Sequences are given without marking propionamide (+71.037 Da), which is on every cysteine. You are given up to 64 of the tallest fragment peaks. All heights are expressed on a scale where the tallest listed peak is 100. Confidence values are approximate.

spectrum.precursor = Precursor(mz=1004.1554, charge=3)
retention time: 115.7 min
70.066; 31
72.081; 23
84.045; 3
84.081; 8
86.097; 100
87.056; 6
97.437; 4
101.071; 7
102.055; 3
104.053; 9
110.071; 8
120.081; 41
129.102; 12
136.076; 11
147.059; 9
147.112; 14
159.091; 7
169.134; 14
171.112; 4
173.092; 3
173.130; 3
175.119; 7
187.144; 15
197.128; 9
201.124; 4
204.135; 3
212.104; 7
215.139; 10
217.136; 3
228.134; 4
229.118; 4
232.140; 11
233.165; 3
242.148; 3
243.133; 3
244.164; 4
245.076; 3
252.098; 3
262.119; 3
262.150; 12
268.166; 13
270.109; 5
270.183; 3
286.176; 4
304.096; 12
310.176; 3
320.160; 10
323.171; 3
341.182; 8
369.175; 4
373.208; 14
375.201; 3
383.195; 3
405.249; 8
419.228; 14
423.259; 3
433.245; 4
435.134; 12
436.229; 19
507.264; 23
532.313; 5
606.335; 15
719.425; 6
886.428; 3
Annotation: y1 (175.119); y2 (232.140); y4 (436.229); y5 (507.264); y6 (606.335); y7 (719.425); b2 (215.139); b3 (286.176); b4 (433.245); b5 (532.313); b2-H2O (197.128); b3-H2O (268.166); a2 (187.144); a4 (405.249); internal VA (171.112); internal TA (173.092); internal EV-CO (201.124); internal PN (212.104); internal LN (228.134); internal EV (229.118); internal IE (243.133); internal DE (245.076); internal NF (262.119); internal TAF (320.160); internal LNF (375.201); internal TAFV (419.228); immonium P (70.066); immonium V (72.081); immonium E-H2O (84.045); immonium L/I (86.097); immonium N (87.056); immonium E (102.055); immonium F (120.081)
Putative IDs: {"ITAFVPNDGCLNFIEENDEVLVAGFGR": "high"}
PTMs: only the fixed ones
Chemical formula: C134H204N34O43S
Precursor error: -3.3 ppm
Intensity explained: 67%
From protein: Small ribosomal subunit protein uS12 (RPS23, P62266)
Location: 81-107

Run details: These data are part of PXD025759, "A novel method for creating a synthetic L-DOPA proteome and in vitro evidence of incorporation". Sample origin: Homo sapiens. Recorded for this sample: strain: SH-SY5Y; material: cell lysate tryptic digest (pooled, untreated cells); treatment: none (unconverted control digest); dose: none. Protease used: trypsin. The instrument used was Q Exactive.